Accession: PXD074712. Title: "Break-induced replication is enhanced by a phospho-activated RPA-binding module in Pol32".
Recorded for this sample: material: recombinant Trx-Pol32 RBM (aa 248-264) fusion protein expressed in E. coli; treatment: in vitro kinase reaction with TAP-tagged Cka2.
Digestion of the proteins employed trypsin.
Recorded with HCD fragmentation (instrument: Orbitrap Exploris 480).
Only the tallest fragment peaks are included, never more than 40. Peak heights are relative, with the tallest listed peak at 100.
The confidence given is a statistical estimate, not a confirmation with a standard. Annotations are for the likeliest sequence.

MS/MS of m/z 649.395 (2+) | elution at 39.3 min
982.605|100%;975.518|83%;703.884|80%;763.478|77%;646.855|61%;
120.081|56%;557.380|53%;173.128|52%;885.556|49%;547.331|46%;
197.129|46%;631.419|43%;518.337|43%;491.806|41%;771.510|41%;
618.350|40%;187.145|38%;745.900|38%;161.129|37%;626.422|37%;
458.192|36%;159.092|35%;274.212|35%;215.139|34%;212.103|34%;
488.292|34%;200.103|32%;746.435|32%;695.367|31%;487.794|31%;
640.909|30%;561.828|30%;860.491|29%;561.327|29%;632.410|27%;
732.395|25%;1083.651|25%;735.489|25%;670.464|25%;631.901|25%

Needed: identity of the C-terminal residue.
Arginine, R.

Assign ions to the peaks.
557.380: y5, 670.464: y6 +I, 771.510: y7 +T, 885.556: y8 +N, 982.605: y9 +P, 491.806: y9(2+), 1083.651: y10 +T, 215.139: b2 +LT, 197.129: b2-H2O, 187.145: a2

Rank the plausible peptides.
LTTPNTIVLAVR
Certainty: firm, 99%

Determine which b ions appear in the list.
b2.

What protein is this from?
Murein tetrapeptide carboxypeptidase (ldcA, Q8XDJ8, Escherichia coli), residues 63 to 74.

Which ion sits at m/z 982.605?
mz=982.605; ion=y9; description=the last 9 residues (PNTIVLAVR), charge 1+

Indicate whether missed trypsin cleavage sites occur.
Zero missed sites.